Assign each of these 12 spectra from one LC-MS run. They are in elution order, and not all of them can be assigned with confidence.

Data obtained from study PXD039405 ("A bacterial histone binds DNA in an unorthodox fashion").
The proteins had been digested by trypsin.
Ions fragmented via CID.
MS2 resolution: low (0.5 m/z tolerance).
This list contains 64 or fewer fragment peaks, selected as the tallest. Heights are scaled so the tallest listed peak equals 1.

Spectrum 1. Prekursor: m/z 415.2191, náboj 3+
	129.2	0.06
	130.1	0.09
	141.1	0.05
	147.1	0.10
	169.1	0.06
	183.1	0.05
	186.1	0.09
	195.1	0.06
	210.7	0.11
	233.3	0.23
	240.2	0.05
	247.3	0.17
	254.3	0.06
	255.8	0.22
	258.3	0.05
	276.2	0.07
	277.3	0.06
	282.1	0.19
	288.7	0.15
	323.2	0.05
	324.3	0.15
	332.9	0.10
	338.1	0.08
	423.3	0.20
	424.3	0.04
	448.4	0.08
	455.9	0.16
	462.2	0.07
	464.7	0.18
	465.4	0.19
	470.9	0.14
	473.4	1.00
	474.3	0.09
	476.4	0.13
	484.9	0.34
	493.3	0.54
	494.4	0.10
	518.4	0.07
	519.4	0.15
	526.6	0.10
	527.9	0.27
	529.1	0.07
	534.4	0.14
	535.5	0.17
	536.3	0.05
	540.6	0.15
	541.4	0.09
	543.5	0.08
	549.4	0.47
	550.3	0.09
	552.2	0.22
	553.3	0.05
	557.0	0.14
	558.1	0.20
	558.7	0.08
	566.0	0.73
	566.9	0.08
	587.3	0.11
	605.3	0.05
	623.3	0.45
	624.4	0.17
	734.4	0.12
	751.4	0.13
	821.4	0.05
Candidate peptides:
1) LK(cam)GHQAEFEK	70%
Measured neutral mass: 1242.635 Da
Peak identities:
147.1  y1
276.2  y2
423.3  y3
552.2  y4
623.3  y5
751.4  y6
473.4  y8^2
566.0  y9^2
493.3  b4
247.3  b4^2
821.4  b7
484.9  b8^2
549.4  b9^2
129.2  y1-18
130.1  y1-17
258.3  y2-18
282.1  b2-17
424.3  y3 13C
494.4  b4 13C
553.3  y4 13C
624.4  y5 13C

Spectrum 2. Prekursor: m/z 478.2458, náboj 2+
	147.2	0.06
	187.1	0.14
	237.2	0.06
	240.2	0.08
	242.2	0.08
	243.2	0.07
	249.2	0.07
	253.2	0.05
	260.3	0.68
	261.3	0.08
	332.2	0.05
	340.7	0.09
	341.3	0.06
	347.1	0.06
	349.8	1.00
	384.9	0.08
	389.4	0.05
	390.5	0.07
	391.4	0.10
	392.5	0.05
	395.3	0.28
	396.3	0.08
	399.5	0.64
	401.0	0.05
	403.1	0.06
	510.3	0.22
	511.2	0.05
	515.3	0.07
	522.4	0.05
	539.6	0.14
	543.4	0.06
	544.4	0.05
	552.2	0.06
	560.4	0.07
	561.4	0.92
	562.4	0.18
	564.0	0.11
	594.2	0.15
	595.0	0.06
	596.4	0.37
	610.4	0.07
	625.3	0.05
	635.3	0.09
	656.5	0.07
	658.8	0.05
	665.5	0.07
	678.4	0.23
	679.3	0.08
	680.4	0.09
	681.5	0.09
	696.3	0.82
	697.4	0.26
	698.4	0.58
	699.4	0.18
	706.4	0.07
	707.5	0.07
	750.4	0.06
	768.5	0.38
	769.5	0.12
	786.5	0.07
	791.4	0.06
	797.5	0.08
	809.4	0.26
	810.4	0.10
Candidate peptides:
1) ASVHN(deam)GELK	98%
Calculated mass: 954.4771 Da
Precursor error: -0.0 ppm
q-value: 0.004
Protein: Putative hemagglutinin/hemolysin-related protein (Bd0688, Q6MQ00)
Measured neutral mass: 954.477 Da
Peak identities:
147.2  y1
260.3  y2
389.4  y3
561.4  y5
698.4  y6
349.8  y6^2
797.5  y7
399.5  y7^2
395.3  b4
510.3  b5
696.3  b7
809.4  b8
242.2  y2-18
543.4  y5-18
680.4  y6-18
240.2  b3-18
678.4  b7-18
791.4  b8-18
396.3  b4 13C
511.2  b5 13C
562.4  y5 13C
697.4  b7 13C
699.4  y6 13C
810.4  b8 13C

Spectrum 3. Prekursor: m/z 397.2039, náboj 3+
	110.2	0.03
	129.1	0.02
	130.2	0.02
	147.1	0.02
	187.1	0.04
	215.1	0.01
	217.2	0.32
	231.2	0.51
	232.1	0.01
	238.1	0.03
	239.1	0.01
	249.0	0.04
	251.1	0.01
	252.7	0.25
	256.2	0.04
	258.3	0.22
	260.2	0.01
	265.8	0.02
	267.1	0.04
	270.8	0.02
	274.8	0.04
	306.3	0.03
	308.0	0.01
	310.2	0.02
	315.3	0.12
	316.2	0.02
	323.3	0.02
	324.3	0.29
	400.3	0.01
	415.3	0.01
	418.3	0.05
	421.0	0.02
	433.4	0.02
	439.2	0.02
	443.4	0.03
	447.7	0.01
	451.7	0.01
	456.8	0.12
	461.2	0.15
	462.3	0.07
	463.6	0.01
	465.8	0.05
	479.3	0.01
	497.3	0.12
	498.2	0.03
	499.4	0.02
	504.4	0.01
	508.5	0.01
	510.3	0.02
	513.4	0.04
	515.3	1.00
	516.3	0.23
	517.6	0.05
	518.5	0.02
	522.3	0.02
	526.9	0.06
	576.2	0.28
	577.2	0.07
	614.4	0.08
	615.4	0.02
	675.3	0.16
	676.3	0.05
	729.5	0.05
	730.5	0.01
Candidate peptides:
1) HEGHDVPGTLK	99%
Calculated mass: 1188.5887 Da
Precursor error: +1.0 ppm
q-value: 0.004
Protein: YtkA-like domain-containing protein (B9G79_08055, A0A1Z3N7V5)
Measured neutral mass: 1188.590 Da
Peak identities:
147.1  y1
418.3  y4
515.3  y5
258.3  y5^2
614.4  y6
729.5  y7
526.9  y10^2
267.1  b2
324.3  b3
461.2  b4
231.2  b4^2
576.2  b5
675.3  b6
465.8  b9^2
522.3  b10^2
129.1  y1-18
497.3  y5-18
456.8  b9-18^2
498.2  y5-18 13C
516.3  y5 13C
577.2  b5 13C
615.4  y6 13C
676.3  b6 13C
730.5  y7 13C

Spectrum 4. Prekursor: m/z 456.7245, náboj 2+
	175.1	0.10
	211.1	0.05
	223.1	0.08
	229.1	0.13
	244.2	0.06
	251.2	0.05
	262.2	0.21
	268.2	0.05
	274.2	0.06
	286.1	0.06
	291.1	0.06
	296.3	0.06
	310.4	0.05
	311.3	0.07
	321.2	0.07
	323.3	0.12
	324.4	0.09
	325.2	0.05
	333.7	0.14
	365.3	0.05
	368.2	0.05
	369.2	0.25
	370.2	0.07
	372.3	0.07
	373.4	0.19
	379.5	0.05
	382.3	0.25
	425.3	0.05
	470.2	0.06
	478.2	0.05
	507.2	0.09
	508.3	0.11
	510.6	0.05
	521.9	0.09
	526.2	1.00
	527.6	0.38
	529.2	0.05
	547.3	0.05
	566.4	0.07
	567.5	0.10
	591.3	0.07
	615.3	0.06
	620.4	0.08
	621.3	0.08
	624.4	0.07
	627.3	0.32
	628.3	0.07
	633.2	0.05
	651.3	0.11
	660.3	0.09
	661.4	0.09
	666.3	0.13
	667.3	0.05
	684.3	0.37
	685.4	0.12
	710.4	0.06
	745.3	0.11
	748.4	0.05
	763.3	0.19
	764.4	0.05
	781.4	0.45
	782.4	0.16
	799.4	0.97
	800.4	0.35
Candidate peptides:
1) LN(deam)GTTYSR	99%
Calculated mass: 911.4349 Da
Precursor error: -0.5 ppm
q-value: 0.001
Protein: Large ribosomal subunit protein bL20 (rplT, Q6MMK3)
Measured neutral mass: 911.434 Da
Peak identities:
175.1  y1
262.2  y2
425.3  y3
526.2  y4
627.3  y5
684.3  y6
799.4  y7
229.1  b2
286.1  b3
651.3  b6
244.2  y2-18
666.3  y6-18
211.1  b2-18
268.2  b3-18
369.2  b4-18
470.2  b5-18
633.2  b6-18
710.4  a7
628.3  y5 13C
685.4  y6 13C
800.4  y7 13C

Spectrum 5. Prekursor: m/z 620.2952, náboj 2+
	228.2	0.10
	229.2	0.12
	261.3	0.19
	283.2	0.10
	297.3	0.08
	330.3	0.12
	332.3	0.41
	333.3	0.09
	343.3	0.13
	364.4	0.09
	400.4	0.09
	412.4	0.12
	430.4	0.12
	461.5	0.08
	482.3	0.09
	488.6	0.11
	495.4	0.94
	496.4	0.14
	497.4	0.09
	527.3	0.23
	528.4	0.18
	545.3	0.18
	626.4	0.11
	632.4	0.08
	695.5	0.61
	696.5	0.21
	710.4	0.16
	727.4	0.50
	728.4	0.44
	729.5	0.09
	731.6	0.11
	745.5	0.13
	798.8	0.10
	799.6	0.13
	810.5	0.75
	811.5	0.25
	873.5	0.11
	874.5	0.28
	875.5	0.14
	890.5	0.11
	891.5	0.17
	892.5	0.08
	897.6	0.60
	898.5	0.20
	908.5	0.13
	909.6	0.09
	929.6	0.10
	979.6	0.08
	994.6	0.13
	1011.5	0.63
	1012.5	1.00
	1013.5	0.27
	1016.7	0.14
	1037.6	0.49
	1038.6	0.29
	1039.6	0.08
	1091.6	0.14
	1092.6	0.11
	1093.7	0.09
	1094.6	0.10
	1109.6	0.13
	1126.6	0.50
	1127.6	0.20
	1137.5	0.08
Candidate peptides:
1) IN(deam)NSDSLYANK	65%
2) INN(deam)SDSLYANK	35%
The peaks do not settle the modification site.
Protein: fructose-bisphosphate aldolase (B9G79_07520, A0A1Z3N7L0)
Measured neutral mass: 1238.576 Da
Peak identities, taking the likeliest candidate:
261.3  y2
332.3  y3
495.4  y4
695.5  y6
810.5  y7
897.6  y8
1011.5  y9
1126.6  y10
229.2  b2
343.3  b3
430.4  b4
545.3  b5
632.4  b6
745.5  b7
908.5  b8
979.6  b9
994.6  y9-17
412.4  b4-18
527.3  b5-18
727.4  b7-18
890.5  b8-18
891.5  b8-17
496.4  y4 13C
696.5  y6 13C
811.5  y7 13C
892.5  b8-17 13C
898.5  y8 13C
909.6  b8 13C
1127.6  y10 13C

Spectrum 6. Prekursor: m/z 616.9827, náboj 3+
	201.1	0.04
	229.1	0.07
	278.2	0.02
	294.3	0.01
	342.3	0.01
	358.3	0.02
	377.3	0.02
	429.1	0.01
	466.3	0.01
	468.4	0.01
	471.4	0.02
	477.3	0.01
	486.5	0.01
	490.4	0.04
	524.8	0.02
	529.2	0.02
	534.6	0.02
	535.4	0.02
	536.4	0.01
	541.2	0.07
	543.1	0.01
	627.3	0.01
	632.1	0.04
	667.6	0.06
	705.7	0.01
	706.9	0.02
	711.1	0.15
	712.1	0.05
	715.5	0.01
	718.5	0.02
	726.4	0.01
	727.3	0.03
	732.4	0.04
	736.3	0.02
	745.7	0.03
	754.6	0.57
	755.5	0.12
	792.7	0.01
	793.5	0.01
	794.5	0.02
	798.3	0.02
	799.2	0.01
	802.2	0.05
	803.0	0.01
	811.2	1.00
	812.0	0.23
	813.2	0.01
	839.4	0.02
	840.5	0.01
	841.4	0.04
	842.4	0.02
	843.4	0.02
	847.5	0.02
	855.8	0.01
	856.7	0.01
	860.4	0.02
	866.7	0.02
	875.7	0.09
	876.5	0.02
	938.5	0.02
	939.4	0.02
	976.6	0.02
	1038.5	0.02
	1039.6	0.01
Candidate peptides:
1) VEISSASHPFFTGK(cm)QR	55%
Measured neutral mass: 1847.926 Da
Peak identities:
632.1  y10^2
667.6  y11^2
711.1  y12^2
754.6  y13^2
811.2  y14^2
541.2  y14^3
875.7  y15^2
229.1  b2
201.1  a2

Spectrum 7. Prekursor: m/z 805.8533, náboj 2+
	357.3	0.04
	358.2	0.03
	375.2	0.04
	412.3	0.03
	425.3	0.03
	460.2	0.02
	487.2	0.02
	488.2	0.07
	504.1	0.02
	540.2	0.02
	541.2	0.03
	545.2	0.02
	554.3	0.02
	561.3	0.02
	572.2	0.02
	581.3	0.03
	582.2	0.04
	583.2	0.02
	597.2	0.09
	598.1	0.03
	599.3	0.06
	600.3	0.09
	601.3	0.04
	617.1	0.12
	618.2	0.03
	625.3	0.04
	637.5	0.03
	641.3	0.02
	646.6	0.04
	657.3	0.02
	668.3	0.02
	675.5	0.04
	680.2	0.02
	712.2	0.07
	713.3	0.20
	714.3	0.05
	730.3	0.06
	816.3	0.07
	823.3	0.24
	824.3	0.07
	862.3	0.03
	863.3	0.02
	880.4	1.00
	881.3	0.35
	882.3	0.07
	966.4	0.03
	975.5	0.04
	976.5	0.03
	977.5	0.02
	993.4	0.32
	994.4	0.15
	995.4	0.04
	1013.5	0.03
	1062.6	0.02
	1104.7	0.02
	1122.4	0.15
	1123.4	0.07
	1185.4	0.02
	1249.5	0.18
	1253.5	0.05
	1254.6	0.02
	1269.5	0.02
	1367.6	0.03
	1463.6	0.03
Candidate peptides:
1) LENMEIGPEGDM(ox)MK isolated at M+1	50%
2) LENMEIGPEGDMM(ox)K isolated at M+1	45%
The peaks do not settle the modification site.
Protein: Valine--tRNA ligase (valS, Q6MQK8)
Measured neutral mass: 1609.692 Da (M+1 peak)
Peak identities, taking the likeliest candidate:
425.3  y3
540.2  y4
597.2  y5
823.3  y7
412.3  y7^2
880.4  y8
993.4  y9
1122.4  y10
1253.5  y11
1367.6  y12
488.2  b4
617.1  b5
730.3  b6
1013.5  b9
1185.4  b11
1463.6  b13
862.3  y8-18
599.3  b5-18
600.3  b5-17
712.2  b6-18
713.3  b6-17
460.2  a4
598.1  y5 13C
601.3  b5-17 13C
618.2  b5 13C
714.3  b6-17 13C
824.3  y7 13C
881.3  y8 13C
994.4  y9 13C
1123.4  y10 13C
1254.6  y11 13C

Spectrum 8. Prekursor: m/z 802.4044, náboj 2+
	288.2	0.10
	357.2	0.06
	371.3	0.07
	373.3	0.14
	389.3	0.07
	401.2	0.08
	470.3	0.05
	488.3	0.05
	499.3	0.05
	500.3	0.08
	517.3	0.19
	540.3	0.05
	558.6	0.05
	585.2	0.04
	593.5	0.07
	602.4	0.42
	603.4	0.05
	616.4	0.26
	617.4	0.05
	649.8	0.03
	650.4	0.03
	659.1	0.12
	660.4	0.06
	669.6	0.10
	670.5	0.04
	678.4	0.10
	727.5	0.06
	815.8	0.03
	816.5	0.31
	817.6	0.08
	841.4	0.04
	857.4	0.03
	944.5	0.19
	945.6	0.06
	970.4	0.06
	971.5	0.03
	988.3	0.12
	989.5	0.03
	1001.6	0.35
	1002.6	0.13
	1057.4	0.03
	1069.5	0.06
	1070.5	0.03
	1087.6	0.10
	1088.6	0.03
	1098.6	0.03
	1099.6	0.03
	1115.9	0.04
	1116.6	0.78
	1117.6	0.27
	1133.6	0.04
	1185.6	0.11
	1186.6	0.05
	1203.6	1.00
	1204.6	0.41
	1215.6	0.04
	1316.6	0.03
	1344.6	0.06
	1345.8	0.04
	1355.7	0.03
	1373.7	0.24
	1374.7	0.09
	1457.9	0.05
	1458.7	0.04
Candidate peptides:
1) VMGLSN(deam)GQAEVQELK	99%
Calculated mass: 1602.7923 Da
Precursor error: +1.2 ppm
Protein: Alanine--tRNA ligase (alaS, P61698)
Measured neutral mass: 1602.794 Da
Peak identities:
389.3  y3
517.3  y4
616.4  y5
816.5  y7
944.5  y8
1001.6  y9
1116.6  y10
1203.6  y11
602.4  y11^2
659.1  y12^2
1373.7  y13
288.2  b3
401.2  b4
488.3  b5
660.4  b7
988.3  b10
1087.6  b11
1215.6  b12
1344.6  b13
1457.9  b14
371.3  y3-18
499.3  y4-18
500.3  y4-17
727.5  y6-18
1098.6  y10-18
1099.6  y10-17
1185.6  y11-18
1355.7  y13-18
678.4  y13-18^2
470.3  b5-18
585.2  b6-18
841.4  b9-18
970.4  b10-18
1069.5  b11-18
373.3  a4
617.4  y5 13C
817.6  y7 13C
945.6  y8 13C
989.5  b10 13C
1002.6  y9 13C
1088.6  b11 13C
1117.6  y10 13C
1204.6  y11 13C
1345.8  b13 13C
1374.7  y13 13C
1458.7  b14 13C

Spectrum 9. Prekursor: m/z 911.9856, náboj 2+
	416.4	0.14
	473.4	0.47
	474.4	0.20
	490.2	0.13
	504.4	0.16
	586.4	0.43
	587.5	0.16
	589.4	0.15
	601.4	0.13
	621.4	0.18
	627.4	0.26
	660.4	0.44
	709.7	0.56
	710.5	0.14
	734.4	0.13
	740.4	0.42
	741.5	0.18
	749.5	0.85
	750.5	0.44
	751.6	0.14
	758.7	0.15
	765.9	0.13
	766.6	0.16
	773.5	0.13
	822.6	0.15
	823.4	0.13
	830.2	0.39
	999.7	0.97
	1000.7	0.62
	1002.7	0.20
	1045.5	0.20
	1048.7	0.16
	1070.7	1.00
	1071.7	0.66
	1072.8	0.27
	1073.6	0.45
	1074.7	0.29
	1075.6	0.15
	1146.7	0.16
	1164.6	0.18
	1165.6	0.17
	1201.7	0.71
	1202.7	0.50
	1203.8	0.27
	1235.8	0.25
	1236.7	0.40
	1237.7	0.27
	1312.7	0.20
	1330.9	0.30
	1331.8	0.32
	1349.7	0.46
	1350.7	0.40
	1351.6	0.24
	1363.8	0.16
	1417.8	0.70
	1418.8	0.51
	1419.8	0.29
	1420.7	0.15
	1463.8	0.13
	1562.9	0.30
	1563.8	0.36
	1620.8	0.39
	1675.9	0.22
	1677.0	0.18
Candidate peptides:
1) YAGLSEMALHYIGGVLK isolated at M+1	99%
Calculated mass: 1820.9495 Da
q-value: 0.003
Protein: Glutamine synthetase (B9G79_16980, A0A1Z3NCI2)
Measured neutral mass: 1821.957 Da (M+1 peak)
Peak identities:
416.4  y4
473.4  y5
586.4  y6
749.5  y7
999.7  y9
1070.7  y10
1201.7  y11
601.4  y11^2
1330.9  y12
1417.8  y13
709.7  y13^2
765.9  y14^2
830.2  y16^2
621.4  b6
1073.6  b10
1236.7  b11
1349.7  b12
1463.8  b14
1562.9  b15
1675.9  b16
1312.7  y12-18
734.4  b7-18
587.5  y6 13C
750.5  y7 13C
1000.7  y9 13C
1071.7  y10 13C
1074.7  b10 13C
1202.7  y11 13C
1237.7  b11 13C
1350.7  b12 13C
1418.8  y13 13C
1563.8  b15 13C
1677.0  b16 13C

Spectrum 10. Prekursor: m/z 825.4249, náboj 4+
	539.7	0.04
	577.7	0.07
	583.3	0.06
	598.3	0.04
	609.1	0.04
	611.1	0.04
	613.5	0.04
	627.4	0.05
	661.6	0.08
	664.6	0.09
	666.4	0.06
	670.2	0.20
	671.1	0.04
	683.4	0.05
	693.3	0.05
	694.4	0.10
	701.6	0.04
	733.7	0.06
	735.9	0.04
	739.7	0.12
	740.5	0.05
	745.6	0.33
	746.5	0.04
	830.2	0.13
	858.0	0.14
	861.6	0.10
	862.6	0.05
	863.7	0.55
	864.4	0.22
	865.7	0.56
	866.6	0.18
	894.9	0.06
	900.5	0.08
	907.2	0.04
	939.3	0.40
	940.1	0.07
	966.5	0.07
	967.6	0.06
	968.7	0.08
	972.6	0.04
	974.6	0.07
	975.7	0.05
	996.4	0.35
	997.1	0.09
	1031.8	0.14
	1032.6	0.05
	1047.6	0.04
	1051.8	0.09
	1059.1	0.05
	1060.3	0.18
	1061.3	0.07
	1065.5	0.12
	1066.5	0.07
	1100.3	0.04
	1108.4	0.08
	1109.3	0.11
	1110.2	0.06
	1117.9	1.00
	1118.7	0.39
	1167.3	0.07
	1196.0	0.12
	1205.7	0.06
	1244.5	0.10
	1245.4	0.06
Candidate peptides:
1) LGPEWQTPGVN(deam)GANFIYDINHLAYRPNLK	40%
2) LGPEWQTPGVNGAN(deam)FIYDINHLAYRPNLK	20%
3) LGPEWQTPGVNGANFIYDIN(deam)HLAYRPNLK	15%
The peaks do not settle the modification site.
Measured neutral mass: 3297.670 Da
Peak identities, taking the likeliest candidate:
627.4  y5
861.6  y7
974.6  y8
670.2  y11^2
865.7  y14^2
939.3  y15^2
996.4  y16^2
664.6  y16^3
1031.8  y17^2
1060.3  y18^2
1117.9  y19^2
745.6  y19^3
1167.3  y20^2
1196.0  y21^2
1244.5  y22^2
863.7  y23^3
583.3  b5
966.5  b9
1065.5  b10
693.3  b6-18
694.4  b6-17
1047.6  b10-18
1051.8  b28^3 or y18-17^2
862.6  y7 13C
967.6  b9 13C
975.7  y8 13C
1066.5  b10 13C

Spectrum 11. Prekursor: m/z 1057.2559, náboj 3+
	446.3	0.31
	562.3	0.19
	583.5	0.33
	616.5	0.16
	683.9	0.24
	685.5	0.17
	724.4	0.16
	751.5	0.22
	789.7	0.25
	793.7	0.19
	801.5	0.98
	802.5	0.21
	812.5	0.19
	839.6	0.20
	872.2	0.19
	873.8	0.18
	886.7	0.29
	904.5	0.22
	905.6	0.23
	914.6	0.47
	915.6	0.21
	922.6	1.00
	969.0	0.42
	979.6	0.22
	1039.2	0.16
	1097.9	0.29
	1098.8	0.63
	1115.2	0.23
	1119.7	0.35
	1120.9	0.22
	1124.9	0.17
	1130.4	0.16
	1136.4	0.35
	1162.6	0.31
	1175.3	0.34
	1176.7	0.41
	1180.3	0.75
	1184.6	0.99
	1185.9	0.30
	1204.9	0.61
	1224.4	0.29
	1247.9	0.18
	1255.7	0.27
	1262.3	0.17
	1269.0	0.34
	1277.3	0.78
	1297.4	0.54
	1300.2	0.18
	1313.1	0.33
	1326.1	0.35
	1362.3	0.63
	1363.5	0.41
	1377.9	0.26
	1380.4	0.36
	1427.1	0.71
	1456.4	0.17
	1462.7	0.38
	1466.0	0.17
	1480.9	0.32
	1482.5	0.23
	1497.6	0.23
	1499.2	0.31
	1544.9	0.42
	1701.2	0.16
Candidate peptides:
1) RIEEIVTVIDDIAFQTNLLALNAAVEAAR isolated at M+1	90%
Calculated mass: 3167.7190 Da
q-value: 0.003
Protein: Methyl-accepting transducer domain-containing protein (AZI87_14895, A0A161PPN9)
Measured neutral mass: 3168.746 Da (M+1 peak)
Peak identities:
446.3  y4
616.5  y6
801.5  y8
914.6  y9
1098.8  y11
1326.1  y13
1115.2  y21^2
872.2  b15^2
979.6  b17^2
1184.6  b21^2
1277.3  b23^2
1313.1  b24^2
1362.3  b25^2
1427.1  b26^2
1462.7  b27^2
922.6  b16^2 or b8-18
802.5  y8 13C
915.6  y9 13C

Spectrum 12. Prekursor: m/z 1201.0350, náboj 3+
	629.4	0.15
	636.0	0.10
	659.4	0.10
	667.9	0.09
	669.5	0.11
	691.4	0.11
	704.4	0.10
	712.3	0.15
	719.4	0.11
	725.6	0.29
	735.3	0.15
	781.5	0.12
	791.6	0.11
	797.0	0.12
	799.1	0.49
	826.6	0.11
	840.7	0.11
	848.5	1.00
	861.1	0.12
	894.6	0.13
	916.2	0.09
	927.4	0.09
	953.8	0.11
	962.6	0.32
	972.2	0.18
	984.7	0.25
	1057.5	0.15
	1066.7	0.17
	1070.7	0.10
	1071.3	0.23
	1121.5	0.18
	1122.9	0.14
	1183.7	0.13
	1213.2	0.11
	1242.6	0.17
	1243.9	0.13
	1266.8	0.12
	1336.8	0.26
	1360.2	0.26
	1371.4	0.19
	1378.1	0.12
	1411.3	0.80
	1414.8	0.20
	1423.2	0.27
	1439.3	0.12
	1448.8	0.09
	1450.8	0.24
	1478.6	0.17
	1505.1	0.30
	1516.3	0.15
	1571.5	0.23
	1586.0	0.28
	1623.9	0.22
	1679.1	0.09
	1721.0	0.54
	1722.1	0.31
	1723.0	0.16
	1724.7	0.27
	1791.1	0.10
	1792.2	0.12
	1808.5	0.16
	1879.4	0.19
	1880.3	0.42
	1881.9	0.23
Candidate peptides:
1) FGLIPEFIGRLPAIAVLAPLDEEALLDILVRPK isolated at M+2	90%
Calculated mass: 3598.0902 Da
Protein: ATP-dependent Clp protease ATP-binding subunit ClpX (clpX, Q6MH12)
Measured neutral mass: 3600.083 Da (M+2 peak)
Peak identities:
725.6  y6
840.7  y7
953.8  y8
1066.7  y9
1266.8  y11
1623.9  y14
1721.0  y15
861.1  y15^2
1792.2  y16
636.0  y17^3
1243.9  b11
848.5  b16^2
1879.4  b18
1371.4  b26-18^2
629.4  a6
1722.1  y15 13C